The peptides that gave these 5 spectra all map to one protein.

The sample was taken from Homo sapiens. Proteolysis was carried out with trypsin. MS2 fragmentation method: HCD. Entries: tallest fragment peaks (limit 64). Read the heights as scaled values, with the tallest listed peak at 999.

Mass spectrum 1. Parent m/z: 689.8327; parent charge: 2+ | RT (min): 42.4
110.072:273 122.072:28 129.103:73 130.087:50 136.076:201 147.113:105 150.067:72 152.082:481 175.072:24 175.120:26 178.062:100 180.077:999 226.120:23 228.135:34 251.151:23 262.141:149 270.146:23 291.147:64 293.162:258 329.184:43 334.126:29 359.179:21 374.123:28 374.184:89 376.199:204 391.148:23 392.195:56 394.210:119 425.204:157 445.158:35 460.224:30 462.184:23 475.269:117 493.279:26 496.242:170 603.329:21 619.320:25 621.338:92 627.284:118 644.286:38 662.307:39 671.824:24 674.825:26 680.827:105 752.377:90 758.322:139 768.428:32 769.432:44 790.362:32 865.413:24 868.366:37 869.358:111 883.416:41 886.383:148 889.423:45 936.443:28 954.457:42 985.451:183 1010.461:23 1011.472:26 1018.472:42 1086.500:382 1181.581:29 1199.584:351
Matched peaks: b1 180.077 | a1 152.082 | y9 1086.500 | y10 1199.584 | H immonium 110.072 | b2 293.162 | b3-H2O 376.199 | Y immonium 136.076 | y8 985.451 | y4 496.242 | y3 425.204 | y2 262.141 | y7 886.383 | y6 758.322 | b3 394.210 | y5 627.284 | b4-H2O 475.269 | y7-NH3 869.358 | y1 147.113 | precursor-H2O^2+ 680.827 | b5 621.338 | b6 752.377 | y1-H2O 129.103 | y1-NH3 130.087 | int. TVQ 329.184 | b8 954.457 | b7 883.416 | y7-H2O 868.366 | int. VQ 228.135 | int. TVQM 460.224 | int. MMA 334.126 | y10-H2O 1181.581 | b8-H2O 936.443 | b4 493.279 | b7-H2O 865.413 | int. QMMA 462.184 | int. QMM 391.148 | int. VQM 359.179 | b5-H2O 603.329
Ranking:
#1 (+42.01)-HLTVQMMAYDK - firm

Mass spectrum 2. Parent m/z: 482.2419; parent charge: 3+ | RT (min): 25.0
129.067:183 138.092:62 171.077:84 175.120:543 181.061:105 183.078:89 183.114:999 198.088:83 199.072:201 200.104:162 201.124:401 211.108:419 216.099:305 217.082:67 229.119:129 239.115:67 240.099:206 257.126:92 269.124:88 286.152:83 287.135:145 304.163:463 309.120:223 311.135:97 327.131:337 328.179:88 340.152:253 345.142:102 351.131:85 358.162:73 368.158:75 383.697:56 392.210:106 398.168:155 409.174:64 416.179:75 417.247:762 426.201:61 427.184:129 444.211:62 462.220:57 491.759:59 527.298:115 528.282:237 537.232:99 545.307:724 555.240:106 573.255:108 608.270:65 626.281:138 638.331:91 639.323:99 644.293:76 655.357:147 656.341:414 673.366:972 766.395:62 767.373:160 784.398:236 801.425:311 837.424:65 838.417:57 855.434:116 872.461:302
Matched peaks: y5 673.366 | y3 417.247 | y4 545.307 | y1 175.120 | y2 304.163 | b2-H2O 211.108 | y5-NH3 656.341 | a2 201.124 | int. ESQ-H2O 327.131 | y6 801.425 | int. SQ 216.099 | y7 872.461 | b3-H2O 340.152 | y4-NH3 528.282 | y6-NH3 784.398 | int. ES-H2O 199.072 | int. QA 200.104 | y5-H2O 655.357 | y2-NH3 287.135 | b6-H2O 626.281 | b2 229.119 | b4-H2O 427.184 | y7-NH3 855.434 | y4-H2O 527.298 | b5 573.255 | y6-H2O^2+ 392.210 | b5-H2O 555.240 | int. ESQ 345.142 | int. QQ 257.126 | y5-H2O^2+ 328.179 | y2-H2O 286.152 | int. SQ-H2O 198.088 | b6 644.293 | int. ESQA 416.179 | b3 358.162 | int. ES 217.082 | int. VESQ 444.211 | y8-H2O^2+ 491.759
Ranking:
#1 EVESQAQQQLER - firm

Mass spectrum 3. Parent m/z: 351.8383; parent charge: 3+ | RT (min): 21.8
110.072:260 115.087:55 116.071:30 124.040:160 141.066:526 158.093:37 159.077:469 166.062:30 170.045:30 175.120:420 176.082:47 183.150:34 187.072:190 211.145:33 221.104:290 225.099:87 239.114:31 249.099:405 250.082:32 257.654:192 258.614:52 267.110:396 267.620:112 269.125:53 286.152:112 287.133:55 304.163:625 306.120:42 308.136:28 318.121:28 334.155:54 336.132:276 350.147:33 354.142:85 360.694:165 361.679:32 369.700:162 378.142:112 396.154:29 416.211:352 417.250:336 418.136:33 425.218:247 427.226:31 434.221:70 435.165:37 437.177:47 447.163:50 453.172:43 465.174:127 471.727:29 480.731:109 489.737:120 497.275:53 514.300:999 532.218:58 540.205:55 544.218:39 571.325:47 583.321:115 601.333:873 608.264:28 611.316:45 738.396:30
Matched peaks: y4 514.300 | y5 601.333 | y2 304.163 | a2 159.077 | y1 175.120 | int. EH-H2O 249.099 | int. EH 267.110 | y3 417.250 | int. EHS-H2O 336.132 | H immonium 110.072 | y7-H2O^2+ 425.218 | y4^2+ 257.654 | b2 187.072 | y6-H2O^2+ 360.694 | y6^2+ 369.700 | y8-H2O^2+ 489.737 | y5-H2O 583.321 | y2-H2O 286.152 | int. EEH-H2O 378.142 | int. HS 225.099 | int. EHS 354.142 | y7^2+ 434.221 | y2-NH3 287.133 | b5 540.205 | y4-NH3 497.275 | b4 453.172 | b4-H2O 435.165 | y1-NH3 158.093 | int. PL-CO 183.150 | int. PL 211.145 | int. EH-CO 239.114 | y6 738.396 | int. EEH 396.154
Ranking:
#1 GEEHSPLER - firm

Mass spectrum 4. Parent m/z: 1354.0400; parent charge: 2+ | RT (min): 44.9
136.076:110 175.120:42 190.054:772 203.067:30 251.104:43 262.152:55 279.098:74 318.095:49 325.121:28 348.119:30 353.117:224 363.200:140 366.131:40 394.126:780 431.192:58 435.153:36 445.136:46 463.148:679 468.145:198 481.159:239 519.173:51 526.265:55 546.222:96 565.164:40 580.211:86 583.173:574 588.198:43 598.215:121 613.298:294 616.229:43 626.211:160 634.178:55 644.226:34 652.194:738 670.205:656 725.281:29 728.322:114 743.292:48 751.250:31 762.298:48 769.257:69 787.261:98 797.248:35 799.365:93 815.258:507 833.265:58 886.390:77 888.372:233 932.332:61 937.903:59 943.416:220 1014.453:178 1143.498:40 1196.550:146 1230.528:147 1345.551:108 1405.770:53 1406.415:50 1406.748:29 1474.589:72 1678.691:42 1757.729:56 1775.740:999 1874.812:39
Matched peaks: y17 1775.740 | int. YDD 394.126 | b1 190.054 | b5-H2O 652.194 | b5 670.205 | b4 583.173 | b6-H2O 815.258 | y5 613.298 | int. YDDS 481.159 | y17^2+ 888.372 | b2 353.117 | y9 943.416 | b3 468.145 | y10 1014.453 | y12 1230.528 | y3 363.200 | y6 728.322 | Y immonium 136.076 | y13 1345.551 | int. PGFED 546.222 | y7 799.365 | y8 886.390 | int. YD 279.098 | y14 1474.589 | b7 932.332 | y18^2+ 937.903 | b6 833.265 | int. PGFE 431.192 | y17-H2O 1757.729 | y4 526.265 | y2 262.152 | b4-CH4SO 519.173 | int. DDS 318.095 | int. SY 251.104 | y1 175.120 | y16 1678.691 | int. DSY 366.131 | y11 1143.498 | b4-H2O 565.164 | y18 1874.812 | int. DSY-H2O 348.119 | int. DS 203.067 | a2 325.121
Ranking:
#1 (+42.01)-M(+15.99)YDDSYVPGFEDSEAGSADSYTSR - firm

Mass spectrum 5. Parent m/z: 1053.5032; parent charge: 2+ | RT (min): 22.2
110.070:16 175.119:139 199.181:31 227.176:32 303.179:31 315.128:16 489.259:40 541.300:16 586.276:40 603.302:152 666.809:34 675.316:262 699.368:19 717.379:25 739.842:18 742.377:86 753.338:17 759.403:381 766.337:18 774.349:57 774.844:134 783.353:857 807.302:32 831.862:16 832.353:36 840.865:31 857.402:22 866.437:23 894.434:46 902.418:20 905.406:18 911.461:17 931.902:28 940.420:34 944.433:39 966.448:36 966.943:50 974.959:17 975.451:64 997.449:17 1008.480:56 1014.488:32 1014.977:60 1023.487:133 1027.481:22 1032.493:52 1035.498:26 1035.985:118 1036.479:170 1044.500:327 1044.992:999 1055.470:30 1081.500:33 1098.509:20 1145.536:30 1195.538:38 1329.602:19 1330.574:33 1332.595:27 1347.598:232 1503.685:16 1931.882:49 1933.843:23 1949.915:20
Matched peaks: precursor-NH3^2+ 1044.992 | y12^2+ 783.353 | y5 759.403 | precursor-H2O^2+ 1044.500 | y10^2+ 675.316 | b12 1347.598 | y4 603.302 | y1 175.119 | y12-NH3^2+ 774.844 | y5-NH3 742.377 | y12-H2O^2+ 774.349 | b9 1008.480 | b16^2+ isotope 966.943 | b16 1931.882 | b8 894.434 | y3 489.259 | y4-NH3 586.276 | y7-NH3 944.433 | y9-NH3 1195.538 | y13-NH3^2+ 832.353 | b16^2+ 966.448 | y10-NH3^2+ 666.809 | y15^2+ 940.420 | y8-NH3 1081.500 | b12-NH3 1330.574 | b2 227.176 | y13^2+ 840.865 | a2 199.181 | y2 303.179 | b10 1145.536 | y15-NH3^2+ 931.902 | y10-NH3 1332.595 | a8 866.437 | y6-NH3 857.402 | b15^2+ 902.418 | y11^2+ 739.842 | y13-H2O^2+ 831.862 | H immonium 110.070 | b5 541.300
Ranking:
#1 LLAQDSEHNHSDRNWQR - firm

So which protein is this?
Voltage-dependent L-type calcium channel subunit beta-3 (CACNB3, P54284).

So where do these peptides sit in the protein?
MYDDSYVPGFEDSEAGSADSYTSR (1-24), EVESQAQQQLER (43-54), HLTVQMMAYDK (314-324), GEEHSPLER (389-397), LLAQDSEHNHSDRNWQR (459-475).

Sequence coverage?
15% coverage, from 73 of 484 residues.